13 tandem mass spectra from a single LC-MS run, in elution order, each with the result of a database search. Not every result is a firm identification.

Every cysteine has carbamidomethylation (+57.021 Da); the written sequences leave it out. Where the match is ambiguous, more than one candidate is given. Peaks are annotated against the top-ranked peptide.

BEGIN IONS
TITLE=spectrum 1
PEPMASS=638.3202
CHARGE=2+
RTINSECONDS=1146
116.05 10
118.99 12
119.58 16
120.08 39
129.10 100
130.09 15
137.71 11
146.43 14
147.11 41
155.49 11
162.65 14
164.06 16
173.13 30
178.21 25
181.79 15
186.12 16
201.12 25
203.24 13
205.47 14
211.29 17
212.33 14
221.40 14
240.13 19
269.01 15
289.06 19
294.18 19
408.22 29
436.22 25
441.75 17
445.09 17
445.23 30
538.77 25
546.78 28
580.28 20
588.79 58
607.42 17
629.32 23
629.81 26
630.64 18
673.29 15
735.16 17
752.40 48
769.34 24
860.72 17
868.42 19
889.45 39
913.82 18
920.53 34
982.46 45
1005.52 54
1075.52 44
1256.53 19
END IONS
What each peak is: 120.08 [imm(F)] | 129.10 [y1-18] | 130.09 [y1-17] | 147.11 [y1] | 173.13 [a2] | 201.12 [b2] | 240.13 [b3-18] | 294.18 [y2] | 408.22 [y3] | 436.22 [y8-18(2+)] | 445.23 [y8(2+)] | 580.28 [y11-17(2+)] | 588.79 [y11(2+)] | 629.32 [p-18(2+)] | 629.81 [p-17(2+)] | 752.40 [y7] | 769.34 [b8] | 868.42 [b9] | 889.45 [y8] | 982.46 [b10] | 1075.52 [y10]
Ranked matches:
- VTGEHSGTVNFK 0.99
Mass error: +0.3 ppm | Cleavages seen: 8 of 11 | Residues the ladder does not order: G3-E4, S6-T8

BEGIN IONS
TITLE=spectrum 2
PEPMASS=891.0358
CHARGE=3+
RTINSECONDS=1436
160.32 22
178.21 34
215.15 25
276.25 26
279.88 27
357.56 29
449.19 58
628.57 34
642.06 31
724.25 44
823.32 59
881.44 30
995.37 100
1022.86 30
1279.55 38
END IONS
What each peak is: 449.19 [y3] | 724.25 [y5] | 823.32 [y6] | 995.37 [y8]
Ranked matches:
- KTPNFDQKDTDDDGVGDVCDNCR 0.60

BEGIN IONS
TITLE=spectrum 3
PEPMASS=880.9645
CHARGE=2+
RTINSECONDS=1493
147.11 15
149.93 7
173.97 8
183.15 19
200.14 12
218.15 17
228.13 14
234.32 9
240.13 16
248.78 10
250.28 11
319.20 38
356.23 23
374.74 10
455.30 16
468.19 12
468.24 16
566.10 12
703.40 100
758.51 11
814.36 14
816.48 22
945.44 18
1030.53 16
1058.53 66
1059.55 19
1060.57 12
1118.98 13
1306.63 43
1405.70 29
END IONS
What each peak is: 147.11 [y1] | 200.14 [y2-18] | 218.15 [y2] | 228.13 [QV internal] | 240.13 [b2-17] | 319.20 [y3] | 356.23 [b3] | 455.30 [b4] | 703.40 [y7] | 816.48 [y8] | 945.44 [b8] | 1030.53 [a9] | 1058.53 [b9] | 1306.63 [y12] | 1405.70 [y13]
Ranked matches:
- KQVVSCNEIPSTVTAK 0.90
Mass error: +0.3 ppm | Cleavages seen: 7 of 15 | Residues the ladder does not order: K1-V3, S5-E8, P10-V13

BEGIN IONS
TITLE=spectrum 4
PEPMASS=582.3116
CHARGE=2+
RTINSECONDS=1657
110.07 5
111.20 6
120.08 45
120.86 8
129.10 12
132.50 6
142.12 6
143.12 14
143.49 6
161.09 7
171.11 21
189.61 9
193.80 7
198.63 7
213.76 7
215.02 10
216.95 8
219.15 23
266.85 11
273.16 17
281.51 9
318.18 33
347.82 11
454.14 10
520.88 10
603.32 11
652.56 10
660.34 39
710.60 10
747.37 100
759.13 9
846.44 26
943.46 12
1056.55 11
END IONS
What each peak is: 120.08 [imm(F)] | 143.12 [a2] | 171.11 [b2] | 318.18 [b3] | 603.32 [y7] | 660.34 [y8] | 747.37 [y9] | 846.44 [y10]
Ranked matches:
- VAFVSGGGSGIGR 0.90
Mass error: -0.7 ppm | Cleavages seen: 5 of 12 | Residues the ladder does not order: V1-A2, G7-R13

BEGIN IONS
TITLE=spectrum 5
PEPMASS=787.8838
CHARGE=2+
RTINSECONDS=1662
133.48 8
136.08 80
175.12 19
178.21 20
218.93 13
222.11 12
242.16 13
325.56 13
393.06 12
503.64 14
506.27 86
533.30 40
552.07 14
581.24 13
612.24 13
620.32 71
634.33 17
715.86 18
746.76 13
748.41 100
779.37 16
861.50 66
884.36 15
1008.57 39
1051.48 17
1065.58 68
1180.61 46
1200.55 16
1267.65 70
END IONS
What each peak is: 136.08 [imm(Y)] | 175.12 [y1] | 506.27 [y4] | 533.30 [y9(2+)] | 620.32 [y5] | 634.33 [y11(2+)] | 715.86 [y12(2+)] | 748.41 [y6] | 779.37 [p-17(2+)] | 861.50 [y7] | 1008.57 [y8] | 1051.48 [b10-18] | 1065.58 [y9] | 1180.61 [y10] | 1267.65 [y11]
Ranked matches:
- SGYSDGFIKNPAYR 0.99
Mass error: +0.3 ppm | Cleavages seen: 10 of 13 | Residues the ladder does not order: S1-G2, P11-Y13

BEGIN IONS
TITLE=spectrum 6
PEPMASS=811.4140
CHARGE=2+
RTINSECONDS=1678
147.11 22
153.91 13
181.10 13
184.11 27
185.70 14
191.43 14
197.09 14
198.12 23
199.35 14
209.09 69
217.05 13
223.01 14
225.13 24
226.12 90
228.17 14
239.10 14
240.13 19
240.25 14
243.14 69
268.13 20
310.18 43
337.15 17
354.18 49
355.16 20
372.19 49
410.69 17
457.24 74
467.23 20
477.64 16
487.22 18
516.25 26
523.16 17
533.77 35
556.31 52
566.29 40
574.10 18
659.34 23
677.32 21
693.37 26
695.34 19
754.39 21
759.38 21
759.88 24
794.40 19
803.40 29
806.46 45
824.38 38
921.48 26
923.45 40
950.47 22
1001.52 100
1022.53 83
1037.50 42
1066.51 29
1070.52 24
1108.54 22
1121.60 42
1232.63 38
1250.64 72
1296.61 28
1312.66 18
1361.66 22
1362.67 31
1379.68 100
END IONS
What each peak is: 147.11 [y1] | 225.13 [b2-18] | 226.12 [b2-17] | 243.14 [b2] | 310.18 [y2] | 354.18 [b3-18] | 355.16 [b3-17] | 372.19 [b3] | 457.24 [y3] | 467.23 [TDLH internal] | 533.77 [b9(2+)] | 556.31 [y4] | 693.37 [y5] | 754.39 [y12(2+)] | 806.46 [y6] | 921.48 [y7] | 1022.53 [y8] | 1066.51 [b9] | 1121.60 [y9] | 1232.63 [y10-18] | 1250.64 [y10] | 1312.66 [b11] | 1362.67 [y11-17] | 1379.68 [y11]
Ranked matches:
- NKEEVTDLHVFYK 0.99
Mass error: -0.8 ppm | Cleavages seen: 12 of 12 | Residues the ladder does not order: none
Probable co-eluting peptide: TPEGMASGSFGPTTAGR (2+, m/z 812.37): 659.34 [y7] | 950.47 [y10] | 1037.50 [y11] | 1108.54 [y12]

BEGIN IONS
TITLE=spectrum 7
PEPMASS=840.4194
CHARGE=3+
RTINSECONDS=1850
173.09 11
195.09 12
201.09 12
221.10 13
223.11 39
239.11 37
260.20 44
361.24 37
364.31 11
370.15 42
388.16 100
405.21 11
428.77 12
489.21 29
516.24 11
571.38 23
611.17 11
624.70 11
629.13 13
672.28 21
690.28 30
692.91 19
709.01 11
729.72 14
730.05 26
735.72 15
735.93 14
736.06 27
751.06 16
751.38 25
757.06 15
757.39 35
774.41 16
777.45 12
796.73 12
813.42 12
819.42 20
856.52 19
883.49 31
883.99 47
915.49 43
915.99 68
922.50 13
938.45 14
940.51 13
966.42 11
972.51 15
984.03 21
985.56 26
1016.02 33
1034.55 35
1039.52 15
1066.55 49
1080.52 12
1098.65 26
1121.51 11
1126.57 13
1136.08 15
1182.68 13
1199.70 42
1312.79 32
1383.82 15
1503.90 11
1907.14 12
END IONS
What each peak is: 221.10 [HT-18 internal] | 223.11 [a2] | 239.11 [HT internal] | 260.20 [y2] | 361.24 [y3] | 370.15 [b3-18] | 388.16 [b3] | 428.77 [y7(2+)] | 489.21 [b4] | 571.38 [y5] | 672.28 [b6-18] | 690.28 [b6] | 735.93 [y13(2+)] | 757.06 [y20(3+)] | 757.39 [y20(3+)+i] | 856.52 [y7] | 883.49 [y16-64(2+)] | 883.99 [y16-64(2+)+i] | 915.49 [y16(2+)] | 915.99 [y16(2+)+i] | 940.51 [y17-64(2+)] | 966.42 [b17-17(2+)] | 972.51 [y17(2+)] | 984.03 [y18-64(2+)] | 1016.02 [y18(2+)] | 1034.55 [y19-64(2+)] | 1066.55 [y19(2+)] | 1098.65 [y9] | 1126.57 [y20-17(2+)] | 1182.68 [y10-17] | 1199.70 [y10] | 1312.79 [y11] | 1383.82 [y12]
Ranked matches:
- SYHTSNPDM[Oxidation]SALTLEREPITLK 0.99
Mass error: -0.4 ppm | Cleavages seen: 14 of 21 | Residues the ladder does not order: S1-Y2, P7-M9, L14-E15, R16-E17, P18-I19, L21-K22

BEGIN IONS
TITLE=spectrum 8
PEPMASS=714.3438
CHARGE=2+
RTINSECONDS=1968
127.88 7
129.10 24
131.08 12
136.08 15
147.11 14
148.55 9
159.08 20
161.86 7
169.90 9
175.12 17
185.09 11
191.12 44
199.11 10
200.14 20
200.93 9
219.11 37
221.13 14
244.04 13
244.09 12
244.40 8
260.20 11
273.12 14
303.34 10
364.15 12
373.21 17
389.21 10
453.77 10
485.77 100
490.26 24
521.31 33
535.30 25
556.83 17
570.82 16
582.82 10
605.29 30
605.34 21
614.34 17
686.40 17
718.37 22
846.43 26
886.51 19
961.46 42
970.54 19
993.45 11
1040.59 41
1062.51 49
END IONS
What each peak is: 129.10 [y1-18] | 147.11 [y1] | 191.12 [a2] | 219.11 [b2] | 364.15 [FTD internal] | 389.21 [y3] | 490.26 [y4] | 605.29 [y5] | 718.37 [y6] | 846.43 [y7] | 961.46 [y8] | 1062.51 [y9]
Ranked matches:
- FAFTDQIDTNQK 0.99
Mass error: +0.1 ppm | Cleavages seen: 9 of 11 | Residues the ladder does not order: F1-A2, N10-Q11

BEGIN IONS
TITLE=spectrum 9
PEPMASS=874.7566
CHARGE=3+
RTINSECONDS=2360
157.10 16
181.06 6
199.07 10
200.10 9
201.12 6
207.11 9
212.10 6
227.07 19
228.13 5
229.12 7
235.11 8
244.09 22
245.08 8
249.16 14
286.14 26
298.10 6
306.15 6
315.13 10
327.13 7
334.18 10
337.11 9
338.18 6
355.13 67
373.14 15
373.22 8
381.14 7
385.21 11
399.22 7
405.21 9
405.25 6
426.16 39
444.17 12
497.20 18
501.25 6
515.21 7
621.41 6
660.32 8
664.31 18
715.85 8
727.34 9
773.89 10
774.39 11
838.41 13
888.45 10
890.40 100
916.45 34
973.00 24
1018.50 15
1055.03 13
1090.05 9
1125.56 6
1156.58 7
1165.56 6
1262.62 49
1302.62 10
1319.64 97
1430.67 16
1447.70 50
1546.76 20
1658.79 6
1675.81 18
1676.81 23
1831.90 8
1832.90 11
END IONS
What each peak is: 157.10 [GV internal] | 200.10 [QA internal] | 201.12 [VE-28 internal] | 207.11 [AY-28 internal] | 227.07 [b2-18] | 228.13 [VQ internal] | 229.12 [VE internal] | 235.11 [AY internal] | 244.09 [DQ internal] | 245.08 [b2] | 286.14 [GVE internal] | 306.15 [AAY internal] | 315.13 [DQA internal] | 334.18 [YIG internal] | 338.18 [y2] | 355.13 [b3-18] | 373.14 [b3] | 373.22 [PFK internal] | 385.21 [GVEV internal] | 399.22 [IGVE internal] | 405.21 [AYIG internal] | 426.16 [b4-18] | 444.17 [b4] | 497.20 [b5-18] | 501.25 [y3] | 515.21 [b5] | 660.32 [y10(2+)] | 664.31 [y4] | 715.85 [y11-17(2+)] | 773.89 [y12(2+)] | 774.39 [y12(2+)+i] | 838.41 [y13(2+)] | 890.40 [y6] | 916.45 [y15(2+)] | 973.00 [y16(2+)] | 1018.50 [y7] | 1090.05 [y18(2+)] | 1125.56 [y19(2+)] | 1165.56 [y8] | 1262.62 [y9] | 1302.62 [y10-17] | 1319.64 [y10] | 1430.67 [y11-17] | 1447.70 [y11] | 1546.76 [y12] | 1658.79 [y13-17] | 1675.81 [y13] | 1676.81 [y13+i] | 1831.90 [y15] | 1832.90 [y15+i]
Ranked matches:
- EDQAAYIGVEVQGPFKPEYYRY 0.99
Mass error: +1.6 ppm | Cleavages seen: 17 of 21 | Residues the ladder does not order: E1-D2, G8-V9, P17-E18, R21-Y22

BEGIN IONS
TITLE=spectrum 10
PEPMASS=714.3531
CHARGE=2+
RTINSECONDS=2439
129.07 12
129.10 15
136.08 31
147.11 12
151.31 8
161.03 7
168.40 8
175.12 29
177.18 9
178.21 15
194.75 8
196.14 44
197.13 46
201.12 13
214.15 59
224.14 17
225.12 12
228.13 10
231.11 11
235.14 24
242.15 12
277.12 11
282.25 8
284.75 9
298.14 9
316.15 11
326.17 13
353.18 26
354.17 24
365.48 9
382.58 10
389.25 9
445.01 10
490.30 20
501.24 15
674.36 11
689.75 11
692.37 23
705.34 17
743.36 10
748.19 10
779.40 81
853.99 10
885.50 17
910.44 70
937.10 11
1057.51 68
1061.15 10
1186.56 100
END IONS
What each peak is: 175.12 [y1] | 214.15 [a2] | 224.14 [b2-18] | 225.12 [b2-17] | 242.15 [b2] | 277.12 [EF internal] | 353.18 [b3-18] | 354.17 [b3-17] | 389.25 [y3] | 490.30 [y4] | 501.24 [b4-17] | 674.36 [y5-18] | 692.37 [y5] | 705.34 [p-18(2+)] | 779.40 [y6] | 910.44 [y7] | 1057.51 [y8] | 1186.56 [y9]
Ranked matches:
- QIEFMSW[Oxidation]TTLR 0.95
Mass error: +0.1 ppm | Cleavages seen: 8 of 10 | Residues the ladder does not order: Q1-I2, T9-L10

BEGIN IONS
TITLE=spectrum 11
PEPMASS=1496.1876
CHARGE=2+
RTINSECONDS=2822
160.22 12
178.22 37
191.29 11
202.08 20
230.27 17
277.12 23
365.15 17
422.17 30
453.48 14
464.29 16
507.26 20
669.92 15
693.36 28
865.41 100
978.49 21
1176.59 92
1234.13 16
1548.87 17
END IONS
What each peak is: 202.08 [b2] | 277.12 [FE internal] | 365.15 [b3] | 422.17 [b4] | 464.29 [y4] | 693.36 [y6] | 865.41 [y8] | 978.49 [y9] | 1176.59 [y11]
Ranked matches:
- NSYGIFESAGAAAAEDFNPTLGDNDFGIK 0.90
Mass error: +1.2 ppm | Cleavages seen: 8 of 28 | Residues the ladder does not order: N1-S2, I5-N18, P19-T20, G22-D23, N24-D25, F26-K29

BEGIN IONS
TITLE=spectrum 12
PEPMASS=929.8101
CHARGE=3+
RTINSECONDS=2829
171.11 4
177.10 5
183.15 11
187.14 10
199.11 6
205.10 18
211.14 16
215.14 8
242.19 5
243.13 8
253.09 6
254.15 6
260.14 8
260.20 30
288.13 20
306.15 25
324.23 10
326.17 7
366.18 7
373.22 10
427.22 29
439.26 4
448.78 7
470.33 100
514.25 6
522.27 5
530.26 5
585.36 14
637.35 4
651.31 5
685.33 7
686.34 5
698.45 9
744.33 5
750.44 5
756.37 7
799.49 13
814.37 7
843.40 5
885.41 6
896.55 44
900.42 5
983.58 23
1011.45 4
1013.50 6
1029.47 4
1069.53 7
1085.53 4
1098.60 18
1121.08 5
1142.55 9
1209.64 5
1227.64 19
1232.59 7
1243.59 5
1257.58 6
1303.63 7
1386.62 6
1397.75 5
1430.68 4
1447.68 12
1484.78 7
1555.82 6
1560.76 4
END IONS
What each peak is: 171.11 [GI internal] | 177.10 [a2] | 183.15 [PI-28 internal] | 187.14 [y3(2+)] | 199.11 [PT internal] | 205.10 [b2] | 211.14 [PI internal] | 215.14 [TL internal] | 242.19 [y2-18] | 243.13 [LE internal] | 253.09 [DH internal] | 260.20 [y2] | 288.13 [b3-18] | 306.15 [b3] | 324.23 [PIL internal] | 326.17 [LDP internal] | 366.18 [LDH internal] | 427.22 [PTLD internal] | 439.26 [LDPI internal] | 448.78 [y8(2+)] | 470.33 [y4] | 530.26 [b5-18] | 585.36 [y5] | 637.35 [PTLDPI internal] | 686.34 [b7-18] | 698.45 [y6] | 799.49 [y7] | 896.55 [y8] | 983.58 [y9] | 1069.53 [b10] | 1098.60 [y10] | 1209.64 [y11-18] | 1227.64 [y11] | 1232.59 [b11] | 1303.63 [b12] | 1397.75 [y13] | 1447.68 [b14] | 1484.78 [y14] | 1555.82 [y15] | 1560.76 [b15]
Ranked matches:
- FGTLEGVLDHYASGIEDSPTLDPILK 0.99
Mass error: +2.5 ppm | Cleavages seen: 17 of 25 | Residues the ladder does not order: F1-G2, L4-H10, L25-K26

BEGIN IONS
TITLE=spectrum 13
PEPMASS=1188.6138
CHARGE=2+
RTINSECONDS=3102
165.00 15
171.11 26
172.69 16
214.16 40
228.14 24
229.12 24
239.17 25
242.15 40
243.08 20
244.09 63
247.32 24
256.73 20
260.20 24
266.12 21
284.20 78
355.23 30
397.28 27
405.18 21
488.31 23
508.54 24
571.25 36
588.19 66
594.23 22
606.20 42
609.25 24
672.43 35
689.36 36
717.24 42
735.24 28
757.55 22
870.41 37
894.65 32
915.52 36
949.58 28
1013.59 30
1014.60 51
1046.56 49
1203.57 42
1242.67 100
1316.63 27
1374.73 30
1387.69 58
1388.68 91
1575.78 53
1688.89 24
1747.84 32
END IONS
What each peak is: 171.11 [b2] | 260.20 [y2] | 284.20 [b3] | 397.28 [b4] | 405.18 [IM[Oxidation]GS internal] | 488.31 [y4] | 571.25 [PVMQD internal] | 672.43 [y6] | 915.52 [y8] | 1046.56 [y9] | 1242.67 [y11] | 1575.78 [y14]
Ranked matches:
- VAIIM[Oxidation]GSISDMPVMQDAIDILK 0.98
Mass error: -0.8 ppm | Cleavages seen: 10 of 21 | Residues the ladder does not order: V1-A2, M5-I8, S9-M11, P12-V13, Q15-D16, A17-I18, D19-I20, L21-K22

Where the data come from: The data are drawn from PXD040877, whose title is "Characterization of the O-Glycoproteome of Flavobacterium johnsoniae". The analysed material came from Flavobacterium johnsoniae UW101. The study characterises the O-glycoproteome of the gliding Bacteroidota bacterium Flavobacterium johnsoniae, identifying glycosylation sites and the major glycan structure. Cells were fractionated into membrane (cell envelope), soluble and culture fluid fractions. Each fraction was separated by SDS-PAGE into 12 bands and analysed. The sample: strain: UW101; extract: SDS-PAGE gel bands, trypsin digest. Proteolysis: trypsin. Acquisition instrument: Orbitrap Fusion Lumos.